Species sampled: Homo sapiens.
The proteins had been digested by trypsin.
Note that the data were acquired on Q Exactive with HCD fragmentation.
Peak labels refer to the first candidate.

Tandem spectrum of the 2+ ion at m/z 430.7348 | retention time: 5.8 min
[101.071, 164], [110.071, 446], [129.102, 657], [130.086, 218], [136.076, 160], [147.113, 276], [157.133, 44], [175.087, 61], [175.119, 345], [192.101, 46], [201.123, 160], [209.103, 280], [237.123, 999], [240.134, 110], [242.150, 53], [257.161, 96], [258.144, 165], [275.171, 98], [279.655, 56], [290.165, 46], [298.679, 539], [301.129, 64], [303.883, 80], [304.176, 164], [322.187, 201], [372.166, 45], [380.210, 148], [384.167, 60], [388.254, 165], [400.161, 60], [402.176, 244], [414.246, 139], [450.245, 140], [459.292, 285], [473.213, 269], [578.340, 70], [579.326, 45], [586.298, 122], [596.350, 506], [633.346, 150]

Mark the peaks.
ion	m/z
y1	147.11
y2	275.17
y3	388.25
y4	459.29
y5	596.35
y5 2+	298.68
y6 2+	380.21
b3	402.18
b4	473.21
b5	586.30
y1-H2O	129.10
y1-NH3	130.09
y2-H2O	257.16
y2-NH3	258.14
y5-NH3	579.33
y5-NH3 2+	290.17
b3-H2O	384.17
a2	237.12
int(HA)	209.10
int(IQ)	242.15
int(YH)	301.13
int(HAI)	322.19
int(YHA)	372.17
int(HAIQ)	450.25
imm(Q)	101.07
imm(H)	110.07
imm(Y)	136.08

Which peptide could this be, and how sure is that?
TYHAIQK 0.99

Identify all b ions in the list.
b3, b4 and b5.

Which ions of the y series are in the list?
y1, y2, y3, y4, y5 and y6.

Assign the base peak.
Ion a2 is the peak at m/z 237.123: the first 2 residues (TY), charge 1+, minus CO.

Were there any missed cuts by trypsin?
The peptide contains none.